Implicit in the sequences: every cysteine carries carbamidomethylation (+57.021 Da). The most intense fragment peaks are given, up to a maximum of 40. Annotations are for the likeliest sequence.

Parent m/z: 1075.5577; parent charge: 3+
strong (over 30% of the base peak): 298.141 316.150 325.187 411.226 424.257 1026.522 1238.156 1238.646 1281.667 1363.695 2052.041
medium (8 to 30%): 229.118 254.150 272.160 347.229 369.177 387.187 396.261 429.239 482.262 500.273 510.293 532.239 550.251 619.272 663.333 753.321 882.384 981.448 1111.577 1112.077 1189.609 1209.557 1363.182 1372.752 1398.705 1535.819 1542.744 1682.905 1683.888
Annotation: y3 = 347.23, y4 = 510.29, y13 = 1542.74, y18 = 2052.04, y18(2+) = 1026.52, y20(2+) = 1111.58, y22(2+) = 1189.61, y23(2+) = 1238.16, y24(2+) = 1281.67, y25(2+) = 1363.18, y26(2+) = 1398.71, b2 = 229.12, b3 = 316.15, b4 = 429.24, b5 = 500.27, b6 = 663.33, b17 = 1682.91, b3-H2O = 298.14, b4-H2O = 411.23, b5-H2O = 482.26, internal PGV = 254.15, internal SLA = 272.16, internal PGVA = 325.19, internal PGVAV = 424.26, y20(2+)+i = 1112.08, y25(2+)+i = 1363.70
Assignment: DLSLAYSPGVAVPVEAIAERPETAYDYTVK
Probability correct: 0.90
Also possible: none close
Modified residues: none | Formula: C146H226N34O48 | Theoretical neutral mass: 3223.6289 Da | Precursor mass error: +6.9 ppm | Explained intensity: 71% | Bonds covered: 12 of 29 | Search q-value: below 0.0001 | Species: Paracoccus denitrificans | Precursor neutral mass: 3223.651 Da | Residues the ladder does not order: D1-L2, G9-V10, A11-V12, P13-I17, A18-D26, T28-K30

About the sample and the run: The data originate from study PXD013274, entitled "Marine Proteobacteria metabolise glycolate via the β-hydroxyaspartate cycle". Sample species: Paracoccus denitrificans PD1222. The study asks how marine Proteobacteria assimilate glyoxylate derived from glycolate, and proposes the β-hydroxyaspartate cycle. The proteome of Paracoccus denitrificans grown on glycolate was compared with growth on succinate, with four replicate cultures per carbon source. Sample details: strain: PD1222; material: cells; time: mid-exponential phase; extract: SDS lysate, tryptic peptides (SP3). The proteins were cleaved with trypsin. Spectrometer: Q Exactive.